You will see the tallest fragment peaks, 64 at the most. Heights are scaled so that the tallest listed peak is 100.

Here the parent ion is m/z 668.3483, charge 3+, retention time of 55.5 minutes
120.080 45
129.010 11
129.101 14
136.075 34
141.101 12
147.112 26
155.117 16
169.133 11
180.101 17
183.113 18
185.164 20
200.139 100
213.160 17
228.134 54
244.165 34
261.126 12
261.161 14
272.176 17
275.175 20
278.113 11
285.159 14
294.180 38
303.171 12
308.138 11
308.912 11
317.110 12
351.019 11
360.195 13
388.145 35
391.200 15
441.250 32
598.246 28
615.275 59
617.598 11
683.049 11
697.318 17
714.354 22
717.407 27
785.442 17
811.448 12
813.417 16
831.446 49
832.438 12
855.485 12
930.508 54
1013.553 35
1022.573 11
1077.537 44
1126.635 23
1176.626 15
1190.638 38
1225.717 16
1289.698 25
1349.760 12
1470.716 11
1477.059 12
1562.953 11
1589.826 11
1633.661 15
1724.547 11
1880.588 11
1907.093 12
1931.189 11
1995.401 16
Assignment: NLDSNAVVIM[Oxidation]VNYIFFK (99%)
Modified residues: oxidation on M10 | Elemental formula: C93H143N21O26S | Monoisotopic mass: 2002.0234 Da | Error: -0.2 ppm | Explained intensity: 68% | Backbone bonds with an ion: 11 of 16 | Protein: Plasma serine protease inhibitor (SERPINA5, P05154) | Residues: 190-206 | Residues the ladder does not order: N1-L2, D3-A6, Y13-I14
Fragment ions: y1 (147.11); y2 (294.18); y3 (441.25); y5 (717.41); y6 (831.45); y7 (930.51); y8 (1077.54); y9 (1190.64); y10 (1289.70); b2 (228.13); b6 (615.28); b7 (714.35); b8 (813.42); y1-H2O (129.10); y8-CH4SO (1013.55); y9-CH4SO (1126.64); b6-NH3 (598.25); b7-NH3 (697.32); a2 (200.14); internal VI-CO (185.16); internal VI (213.16); internal IM[Oxidation] (261.13); internal IF (261.16); internal NY (278.11); internal NAV (285.16); internal DSN (317.11); internal VIM[Oxidation] (360.20); internal DSNA (388.15); internal NYI (391.20); imm(F) (120.08); imm(Y) (136.08)

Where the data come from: The sample was prepared from Homo sapiens. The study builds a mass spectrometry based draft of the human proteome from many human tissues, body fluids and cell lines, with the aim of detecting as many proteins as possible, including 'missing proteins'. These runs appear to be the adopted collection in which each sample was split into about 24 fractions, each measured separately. Digestion was done with trypsin. Fragmentation method: HCD.